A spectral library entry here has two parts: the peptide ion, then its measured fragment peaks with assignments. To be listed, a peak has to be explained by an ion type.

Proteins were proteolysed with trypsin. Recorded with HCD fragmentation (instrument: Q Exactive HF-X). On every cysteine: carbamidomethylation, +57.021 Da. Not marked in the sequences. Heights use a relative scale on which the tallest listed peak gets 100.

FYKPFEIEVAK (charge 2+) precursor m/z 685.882
120.083=61[imm. F] 129.104=100[y1-H2O] 130.088=12[y1-NH3] 136.078=32[imm. Y]
147.115=31[y1] 218.153=7[y2] 283.147=27[a2] 311.144=6[b2]
374.177=5[PFE internal] 530.811=21[y9^2+] 616.306=9[PFEIE internal] 715.381=8[PFEIEV internal]
835.468=5[y7] 932.521=68[y8] 1060.620=7[y9]
Confidence in the match: 0.99

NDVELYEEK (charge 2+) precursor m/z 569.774
102.057=22[imm. E] 129.104=100[y1-H2O] 136.077=69[imm. Y] 147.115=29[y1]
202.085=34[a2] 230.080=90[b2] 258.148=39[y2-H2O] 276.159=34[y2]
329.150=31[b3] 405.204=20[y3] 681.354=38[y5] 792.387=22[y6-H2O]
810.399=65[y6] 909.467=44[y7]
Confidence in the match: 0.99

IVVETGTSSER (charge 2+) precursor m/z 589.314
171.152=4[VV-CO internal] 175.121=9[y1] 185.167=88[a2] 199.147=5[VV internal]
201.126=13[VE-CO internal] 213.163=80[b2] 229.121=18[VE internal] 312.233=12[b3]
330.171=5[VET internal] 474.232=11[y9-H2O^2+] 478.231=6[y4] 579.284=6[y5]
636.304=30[y6] 719.342=4[y7-H2O] 737.353=57[y7] 848.391=7[y8-H2O]
866.397=57[y8] 947.453=6[y9-H2O] 965.466=100[y9] 1064.541=7[y10]
Confidence in the match: 0.99